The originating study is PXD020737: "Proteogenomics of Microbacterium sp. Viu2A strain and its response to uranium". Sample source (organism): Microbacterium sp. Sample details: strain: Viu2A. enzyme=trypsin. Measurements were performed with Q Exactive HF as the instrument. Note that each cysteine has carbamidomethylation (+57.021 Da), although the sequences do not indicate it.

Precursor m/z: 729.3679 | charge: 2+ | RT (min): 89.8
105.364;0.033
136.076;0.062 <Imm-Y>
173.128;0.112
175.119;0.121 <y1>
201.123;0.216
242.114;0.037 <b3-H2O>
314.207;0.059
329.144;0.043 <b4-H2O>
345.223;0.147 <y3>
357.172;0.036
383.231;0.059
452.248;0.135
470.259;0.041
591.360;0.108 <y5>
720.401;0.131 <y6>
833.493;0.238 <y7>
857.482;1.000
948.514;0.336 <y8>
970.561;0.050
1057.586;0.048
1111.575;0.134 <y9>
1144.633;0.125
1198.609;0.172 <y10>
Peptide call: GTTSYDLEFVGIR
ID confidence: secure, 99%
Close rivals: none
Mods: none
Elemental formula: C65H100N16O22
Calculated mass: 1456.7198 Da
Precursor mass error: +1.0 ppm
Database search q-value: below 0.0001
Protein match: 6-phosphofructokinase (NMQ05_10515, A0ACD4B289)
Protein positions: 26-38
Likely interfering peptide: SLLSSIPGAAVTSVR, charge 2, m/z 729.42; its peaks: b2 (201.123) | b3 (314.207) | y9 (857.482) | y10 (970.561) | y12 (1144.633)